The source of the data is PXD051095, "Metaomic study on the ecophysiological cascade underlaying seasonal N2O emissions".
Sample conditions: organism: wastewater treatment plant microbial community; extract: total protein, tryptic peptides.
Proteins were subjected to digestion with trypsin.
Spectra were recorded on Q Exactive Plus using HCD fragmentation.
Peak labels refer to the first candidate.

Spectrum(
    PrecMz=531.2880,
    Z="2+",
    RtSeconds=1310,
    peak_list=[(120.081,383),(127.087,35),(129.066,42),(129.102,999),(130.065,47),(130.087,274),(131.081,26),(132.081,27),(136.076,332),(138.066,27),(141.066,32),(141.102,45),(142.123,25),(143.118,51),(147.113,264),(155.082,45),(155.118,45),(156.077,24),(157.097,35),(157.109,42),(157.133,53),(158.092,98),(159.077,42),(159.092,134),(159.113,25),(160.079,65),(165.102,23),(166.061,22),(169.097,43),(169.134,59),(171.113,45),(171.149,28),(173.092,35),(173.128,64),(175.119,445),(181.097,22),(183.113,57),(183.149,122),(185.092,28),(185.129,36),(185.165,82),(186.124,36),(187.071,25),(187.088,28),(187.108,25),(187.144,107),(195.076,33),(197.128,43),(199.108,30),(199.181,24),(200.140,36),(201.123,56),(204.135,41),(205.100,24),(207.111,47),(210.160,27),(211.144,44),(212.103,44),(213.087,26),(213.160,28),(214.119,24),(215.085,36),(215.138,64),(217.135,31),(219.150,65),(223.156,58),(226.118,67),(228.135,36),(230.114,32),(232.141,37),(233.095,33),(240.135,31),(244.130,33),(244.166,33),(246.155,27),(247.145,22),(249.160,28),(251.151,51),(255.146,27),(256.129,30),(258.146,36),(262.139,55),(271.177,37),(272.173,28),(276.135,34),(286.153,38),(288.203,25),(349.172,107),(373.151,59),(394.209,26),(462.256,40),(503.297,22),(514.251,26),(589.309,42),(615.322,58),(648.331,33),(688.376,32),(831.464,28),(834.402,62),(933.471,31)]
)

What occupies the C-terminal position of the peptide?
Lysine [K].

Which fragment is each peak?
y1-H2O: 129.102
y1-NH3: 130.087
y1: 147.113
immonium W: 159.092
y3: 349.172
y7: 834.402
y2: 262.139
b2-NH3: 211.144
y4: 462.256
y2-H2O: 244.130
y5: 648.331
y8: 933.471
b4-NH3^2+: 199.108
b2-H2O: 210.160

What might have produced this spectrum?
KVDAWISDK
Confidence: 0.90
Also possible: none in contention

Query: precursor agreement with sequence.
+5.8 ppm, based on a calculated m/z of 531.2849.